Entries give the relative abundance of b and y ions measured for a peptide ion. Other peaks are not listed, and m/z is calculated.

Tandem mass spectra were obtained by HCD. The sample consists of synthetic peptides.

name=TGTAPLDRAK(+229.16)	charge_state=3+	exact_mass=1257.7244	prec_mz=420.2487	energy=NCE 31
#mz	intensity	Annotation
159.076	150	b2
260.124	60	b3
302.211	170	y3++
359.724	30	y4++
376.276	90	y1
416.266	90	y5++
447.313	40	y2
464.793	999	y6++
500.311	370	y7++
550.835	360	y8++
579.346	350	y9++

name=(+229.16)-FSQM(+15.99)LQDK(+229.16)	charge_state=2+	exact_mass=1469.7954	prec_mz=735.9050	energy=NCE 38
#mz	intensity	Annotation
376.276	999	y1
377.239	370	b1
464.271	240	b2
491.303	200	y2
592.329	270	b3
619.361	180	y3
732.445	140	y4
739.365	40	b4
852.449	10	b5
980.507	10	b6
1094.571	20	y7
1095.534	20	b7

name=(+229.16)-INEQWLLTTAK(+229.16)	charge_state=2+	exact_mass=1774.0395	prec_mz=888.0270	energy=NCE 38
#mz	intensity	Annotation
343.254	594	b1
376.276	999	y1
447.313	405	y2
457.297	362	b2
548.361	463	y3
586.340	521	b3
649.408	594	y4
714.398	796	b4
762.492	507	y5
875.576	319	y6
900.478	550	b5
1013.562	449	b6
1061.656	217	y7
1126.646	217	b7
1189.714	87	y8
1227.693	87	b8
1318.757	29	y9
1328.741	29	b9
1399.778	29	b10
1432.800	87	y10

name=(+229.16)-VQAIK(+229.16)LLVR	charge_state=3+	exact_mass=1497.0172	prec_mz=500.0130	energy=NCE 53
#mz	intensity	Annotation
175.119	999	y1
274.187	110	y2
329.239	460	b1
387.271	120	y3
429.310	80	y5++
457.297	619	b2
485.852	200	y6++
499.842	410	b5++
521.371	20	y7++
528.334	539	b3
556.384	40	b6++
641.418	200	b4
857.613	10	y5
1041.735	20	y7
1111.760	10	b6

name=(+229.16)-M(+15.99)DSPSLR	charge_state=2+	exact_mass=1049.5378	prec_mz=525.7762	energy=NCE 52
#mz	intensity	Annotation
175.119	999	y1
280.164	110	y5++
288.203	140	y2
375.235	90	y3
377.206	20	b1
472.288	300	y4
492.233	50	b2
559.320	909	y5
579.265	60	b3
674.347	150	y6

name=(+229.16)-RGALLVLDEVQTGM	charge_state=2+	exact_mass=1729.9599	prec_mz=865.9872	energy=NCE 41
#mz	intensity	Annotation
150.058	110	y1
207.080	110	y2
308.127	40	y3
386.271	70	b1
436.186	10	y4
443.293	10	b2
476.829	130	b7++
514.330	30	b3
534.342	999	b8++
598.864	460	b9++
627.414	60	b4
648.398	40	b10++
740.498	160	b5
839.566	130	b6
952.651	30	b7
1067.677	310	b8
1196.720	150	b9
1295.788	30	b10

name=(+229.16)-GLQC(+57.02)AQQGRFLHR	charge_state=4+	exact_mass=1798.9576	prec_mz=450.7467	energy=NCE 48
#mz	intensity	Annotation
175.119	529	y1
287.192	999	b1
312.178	130	y2
393.230	30	y6++
400.276	659	b2
425.262	70	y3
457.259	30	y7++
521.289	40	y8++
528.334	290	b3
556.807	30	y9++
572.330	70	y4
688.365	30	b4

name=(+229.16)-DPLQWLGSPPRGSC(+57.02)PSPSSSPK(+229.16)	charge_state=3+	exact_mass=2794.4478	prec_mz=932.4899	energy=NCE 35
#mz	intensity	Annotation
345.197	999	b1
376.276	310	y1
416.242	50	y6++
442.250	70	b2
473.328	519	y2
555.334	170	b3
560.361	110	y3
647.393	80	y4
683.393	360	b4
734.425	60	y5
738.912	30	b11++
786.904	20	y13++
810.938	40	b13++
831.477	270	y6
835.430	300	y14++
869.472	250	b5
878.946	150	y15++
890.954	40	b14++
907.457	370	y16++
918.509	80	y7
963.999	260	y17++
982.556	140	b6
982.996	90	b16++
1015.562	200	y8
1039.577	100	b7
1057.039	330	y18++
1121.068	160	y19++
1126.609	230	b8
1162.071	60	b20++
1175.593	40	y9
1177.610	60	y20++
1226.136	759	y21++
1669.853	50	y14

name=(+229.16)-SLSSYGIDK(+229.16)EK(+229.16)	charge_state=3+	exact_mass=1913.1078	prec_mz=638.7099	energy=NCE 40
#mz	intensity	Annotation
317.202	639	b1
376.276	789	y1
430.286	330	b2
431.792	999	y3++
489.305	170	y4++
505.318	360	y2
517.318	270	b3
545.847	40	y5++
574.358	160	y6++
604.350	320	b4
655.890	110	y7++
699.406	150	y8++
742.922	230	y9++
767.414	170	b5
769.927	140	b10++
799.464	130	y10++
824.435	380	b6
862.576	130	y3
937.519	160	b7
977.603	160	y4
1052.546	519	b8
1147.709	150	y6

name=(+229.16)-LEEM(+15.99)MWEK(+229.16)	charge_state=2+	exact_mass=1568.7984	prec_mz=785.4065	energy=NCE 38
#mz	intensity	Annotation
343.254	689	b1
376.276	999	y1
472.297	799	b2
505.318	500	y2
601.339	889	b3
691.398	480	y3
748.375	70	b4
822.438	210	y4
879.415	100	b5
969.474	40	y5
1065.495	40	b6
1194.537	60	b7
1227.559	50	y7

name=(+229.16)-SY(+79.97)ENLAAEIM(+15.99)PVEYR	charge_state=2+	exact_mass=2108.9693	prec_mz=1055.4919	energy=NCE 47
#mz	intensity	Annotation
175.119	679	y1
317.202	470	b1
338.182	999	y2
467.225	80	y3
560.232	170	b2
663.346	270	y5
689.274	210	b3
803.317	769	b4
916.401	280	b5
987.439	290	b6
1058.476	150	b7
1187.518	110	b8